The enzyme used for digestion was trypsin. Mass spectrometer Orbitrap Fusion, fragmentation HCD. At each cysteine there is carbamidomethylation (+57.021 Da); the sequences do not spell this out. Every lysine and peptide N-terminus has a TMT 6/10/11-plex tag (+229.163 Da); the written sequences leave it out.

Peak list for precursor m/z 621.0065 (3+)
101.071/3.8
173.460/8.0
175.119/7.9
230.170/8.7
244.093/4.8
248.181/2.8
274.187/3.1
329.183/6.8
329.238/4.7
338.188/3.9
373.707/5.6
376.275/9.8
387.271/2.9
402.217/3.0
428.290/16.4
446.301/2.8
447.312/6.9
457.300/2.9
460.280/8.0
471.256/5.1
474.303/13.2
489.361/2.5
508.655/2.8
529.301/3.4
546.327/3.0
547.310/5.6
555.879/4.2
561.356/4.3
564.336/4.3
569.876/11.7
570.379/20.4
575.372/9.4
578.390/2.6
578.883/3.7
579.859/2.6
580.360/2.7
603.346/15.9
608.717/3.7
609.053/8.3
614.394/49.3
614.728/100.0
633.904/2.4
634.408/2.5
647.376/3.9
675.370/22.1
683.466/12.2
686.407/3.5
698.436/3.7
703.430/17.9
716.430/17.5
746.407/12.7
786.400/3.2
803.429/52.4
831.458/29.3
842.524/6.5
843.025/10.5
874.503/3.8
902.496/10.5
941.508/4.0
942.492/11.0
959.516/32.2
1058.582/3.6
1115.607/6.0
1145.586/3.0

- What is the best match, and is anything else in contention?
  VMSQAGVQDLESLVR 99%

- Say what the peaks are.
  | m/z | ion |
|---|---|
| 175.119 | y1 |
| 274.187 | y2 |
| 387.271 | y3 |
| 474.303 | y4 |
| 603.346 | y5 |
| 716.430 | y6 |
| 831.458 | y7 |
| 959.516 | y8 |
| 1058.582 | y9 |
| 1115.607 | y10 |
| 329.238 | b1 |
| 460.280 | b2 |
| 547.310 | b3 |
| 675.370 | b4 |
| 746.407 | b5 |
| 803.429 | b6 |
| 902.496 | b7 |
| 1145.586 | b9 |
| 941.508 | y8-H2O |
| 942.492 | y8-NH3 |
| 471.256 | y8-H2O²⁺ |
| 529.301 | b3-H2O |
| 786.400 | b6-NH3 |
| 647.376 | a4 |
| 874.503 | a7 |
| 244.093 | internal-QD |
| 101.071 | imm. Q |
| 230.170 | whole tag |

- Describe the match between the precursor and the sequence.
  The calculated m/z comes out at 621.0065, for an error of -0.1 ppm.

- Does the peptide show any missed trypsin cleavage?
  No missed sites.